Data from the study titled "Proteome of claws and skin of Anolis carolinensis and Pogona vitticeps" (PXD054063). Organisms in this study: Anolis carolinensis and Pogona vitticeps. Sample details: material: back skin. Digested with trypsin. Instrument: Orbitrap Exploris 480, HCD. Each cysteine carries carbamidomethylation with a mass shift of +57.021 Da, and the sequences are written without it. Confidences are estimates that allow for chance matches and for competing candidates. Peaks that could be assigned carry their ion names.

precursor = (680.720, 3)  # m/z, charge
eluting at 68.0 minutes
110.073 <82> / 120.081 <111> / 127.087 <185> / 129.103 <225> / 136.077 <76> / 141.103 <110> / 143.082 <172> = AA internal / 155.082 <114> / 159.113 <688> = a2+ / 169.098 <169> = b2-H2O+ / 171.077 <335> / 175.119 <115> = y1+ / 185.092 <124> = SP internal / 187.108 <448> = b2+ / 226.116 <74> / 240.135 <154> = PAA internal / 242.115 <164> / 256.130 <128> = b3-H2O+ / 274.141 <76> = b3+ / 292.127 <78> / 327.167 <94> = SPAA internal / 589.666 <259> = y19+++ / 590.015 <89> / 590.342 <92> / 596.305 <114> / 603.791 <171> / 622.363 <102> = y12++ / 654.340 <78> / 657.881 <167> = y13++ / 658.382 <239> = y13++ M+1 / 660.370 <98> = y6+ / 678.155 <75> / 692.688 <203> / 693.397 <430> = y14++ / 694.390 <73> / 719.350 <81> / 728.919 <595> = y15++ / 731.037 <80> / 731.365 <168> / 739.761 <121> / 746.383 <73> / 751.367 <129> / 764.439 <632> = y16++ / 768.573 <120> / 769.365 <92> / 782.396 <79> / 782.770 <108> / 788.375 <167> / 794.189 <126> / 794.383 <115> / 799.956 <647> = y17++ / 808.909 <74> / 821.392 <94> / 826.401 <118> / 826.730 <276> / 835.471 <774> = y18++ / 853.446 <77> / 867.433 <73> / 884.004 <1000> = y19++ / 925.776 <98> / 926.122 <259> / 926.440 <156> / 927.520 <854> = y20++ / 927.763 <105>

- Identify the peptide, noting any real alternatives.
  SVSPAAAAAAAGRLSVSTSPIR
Certainty: 90%